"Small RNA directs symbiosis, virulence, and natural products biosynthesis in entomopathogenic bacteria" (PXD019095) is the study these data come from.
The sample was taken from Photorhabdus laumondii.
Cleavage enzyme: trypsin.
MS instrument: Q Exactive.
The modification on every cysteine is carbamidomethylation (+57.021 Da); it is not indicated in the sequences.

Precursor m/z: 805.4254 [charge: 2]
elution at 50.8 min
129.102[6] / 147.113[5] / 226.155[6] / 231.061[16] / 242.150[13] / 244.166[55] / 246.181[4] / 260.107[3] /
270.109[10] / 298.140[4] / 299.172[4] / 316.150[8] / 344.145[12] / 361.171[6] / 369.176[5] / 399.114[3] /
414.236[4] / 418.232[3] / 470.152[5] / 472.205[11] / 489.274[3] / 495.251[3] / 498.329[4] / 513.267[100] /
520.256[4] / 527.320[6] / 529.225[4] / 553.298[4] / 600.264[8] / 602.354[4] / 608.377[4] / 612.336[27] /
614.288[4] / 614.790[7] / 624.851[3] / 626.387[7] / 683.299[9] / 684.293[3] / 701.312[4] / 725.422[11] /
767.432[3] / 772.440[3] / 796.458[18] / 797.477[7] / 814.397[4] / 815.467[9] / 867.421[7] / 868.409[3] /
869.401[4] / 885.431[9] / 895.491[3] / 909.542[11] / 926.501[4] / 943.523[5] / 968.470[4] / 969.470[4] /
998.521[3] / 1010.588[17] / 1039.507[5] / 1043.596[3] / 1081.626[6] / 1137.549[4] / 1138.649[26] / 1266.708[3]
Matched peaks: 147.113 -> y1 +K | 244.166 -> y2 +P | 513.267 -> y5 +PGD | 612.336 -> y6 +V | 725.422 -> y7 +I | 796.458 -> y8 +A | 909.542 -> y9 +L | 1010.588 -> y10 +T | 1081.626 -> y11 +A | 1138.649 -> y12 +G | 1266.708 -> y13 +Q | 231.061 -> b2 +N[Deamidated]D | 344.145 -> b3 +L | 472.205 -> b4 +Q | 529.225 -> b5 +G | 600.264 -> b6 +A | 701.312 -> b7 +T | 814.397 -> b8 +L | 885.431 -> b9 +A | 998.521 -> b10 +I | 129.102 -> y1-H2O | 226.155 -> y2-H2O | 624.851 -> y13-H2O^2 | 683.299 -> b7-H2O | 867.421 -> b9-H2O | 868.409 -> b9-NH3 | 316.150 -> a3 | 242.150 -> internal LQ | 270.109 -> internal PGD | 299.172 -> internal LQG | 369.176 -> internal VPGD | 684.293 -> b7-H2O isotope
Possible identities:
  N[Deamidated]DLQGATLAIVPGDPK (very strong, 98%)
Modifications: deamidation on N1
Explained intensity: 75%
Bonds covered: 12 of 15
Protein match: Uridine phosphorylase (GPY51_17930, A0A6L9JMS2)
Taxon: Photorhabdus laumondii
Measured neutral mass: 1608.836 Da
Order not fixed by the main ion series: N1-D2, P12-D14